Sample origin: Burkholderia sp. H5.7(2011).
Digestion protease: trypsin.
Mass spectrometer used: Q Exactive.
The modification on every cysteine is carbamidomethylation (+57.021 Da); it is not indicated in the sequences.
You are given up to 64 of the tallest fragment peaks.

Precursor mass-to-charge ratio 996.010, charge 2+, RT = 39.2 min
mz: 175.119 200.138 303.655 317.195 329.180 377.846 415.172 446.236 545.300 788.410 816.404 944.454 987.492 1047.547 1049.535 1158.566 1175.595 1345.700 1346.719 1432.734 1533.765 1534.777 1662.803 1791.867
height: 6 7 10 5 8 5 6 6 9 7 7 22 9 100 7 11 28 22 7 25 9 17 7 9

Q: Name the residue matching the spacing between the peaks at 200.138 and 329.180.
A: Between the peaks lies a gap of 129.042, matching glutamate (E), for which the residue mass is 129.043.

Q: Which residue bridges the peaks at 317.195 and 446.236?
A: It works out to 129.041, which fits glutamate (E) (residue mass 129.043).

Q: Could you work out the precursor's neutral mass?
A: Taking the proton mass 1.00728 off the m/z and then multiplying by 2 gives 1990.005 Da.

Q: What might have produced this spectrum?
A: AKEETSGLQPYLEVEAAR, firm

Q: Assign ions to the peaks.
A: 1047.547 (y9), 1175.595 (y10), 1432.734 (y13), 944.454 (b9), 1345.700 (y12), 1534.777 (y14 iso1), 1158.566 (y10-NH3), 1533.765 (y14), 987.492 (p-NH3(2+)), 545.300 (y5), 1791.867 (y16), 329.180 (b3), 200.138 (b2), 788.410 (a8), 1662.803 (y15), 816.404 (b8), 175.119 (y1), 446.236 (y4), 317.195 (y3)

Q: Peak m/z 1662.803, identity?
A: The peak at m/z 1662.803 is y15: the last 15 residues (ETSGLQPYLEVEAAR), charge 1+.

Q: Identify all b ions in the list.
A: b2, b3, b8 and b9.

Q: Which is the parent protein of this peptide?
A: Uncharacterized protein (WL73_27920, A0A119M6G8, Burkholderia ubonensis), residues 210 to 227; it is shared, with other genes numbering 1.

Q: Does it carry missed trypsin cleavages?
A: No cut occurred after K2, so the count is 1.